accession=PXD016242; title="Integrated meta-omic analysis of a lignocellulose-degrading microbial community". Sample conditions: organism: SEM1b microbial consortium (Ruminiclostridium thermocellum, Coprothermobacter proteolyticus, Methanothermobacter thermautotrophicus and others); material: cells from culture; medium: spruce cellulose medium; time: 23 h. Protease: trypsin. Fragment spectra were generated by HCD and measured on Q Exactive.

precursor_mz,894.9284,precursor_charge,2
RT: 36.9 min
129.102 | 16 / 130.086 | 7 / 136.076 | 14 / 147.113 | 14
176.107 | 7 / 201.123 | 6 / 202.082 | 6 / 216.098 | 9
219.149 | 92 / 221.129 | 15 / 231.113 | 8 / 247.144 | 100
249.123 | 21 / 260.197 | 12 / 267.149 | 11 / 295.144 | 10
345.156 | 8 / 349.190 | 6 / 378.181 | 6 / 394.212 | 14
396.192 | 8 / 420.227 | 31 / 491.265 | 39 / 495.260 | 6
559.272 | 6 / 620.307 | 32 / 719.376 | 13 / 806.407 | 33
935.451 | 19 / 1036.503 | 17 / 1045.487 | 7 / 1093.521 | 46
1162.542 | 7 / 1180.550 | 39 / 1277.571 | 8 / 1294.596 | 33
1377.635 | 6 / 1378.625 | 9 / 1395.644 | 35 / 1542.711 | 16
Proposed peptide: VFFTNSGTESVEAC[Carbamidomethyl]IK
Assignment confidence: high
Close rivals: none in contention
Formula: C78H121N19O27S; Calculated monoisotopic mass: 1787.8400 Da; Intensity explained: 94%; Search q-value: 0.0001; Precursor neutral mass: 1787.842 Da; Residues the ladder does not order: V1-F2
Ion assignments:
y1+ +K 147.113
y2+ +I 260.197
y3+ +C[Carbamidomethyl] 420.227
y4+ +A 491.265
y5+ +E 620.307
y6+ +V 719.376
y7+ +S 806.407
y8+ +E 935.451
y9+ +T 1036.503
y10+ +G 1093.521
y11+ +S 1180.550
y12+ +N 1294.596
y13+ +T 1395.644
y14+ +F 1542.711
b2+ +VF 247.144
b3+ +F 394.212
b4+ +T 495.260
y1-H2O+ 129.102
y1-NH3+ 130.086
y11-H2O+ 1162.542
y12-NH3+ 1277.571
y13-H2O+ 1377.635
y13-NH3+ 1378.625
a2+ 219.149
internal NS 202.082
internal TN 216.098
internal FT-CO 221.129
internal FT-H2O 231.113
internal FT 249.123
internal FF-CO 267.149
internal FF 295.144
internal AC[Carbamidomethyl]I 345.156
internal FFT-H2O 378.181
internal FFT 396.192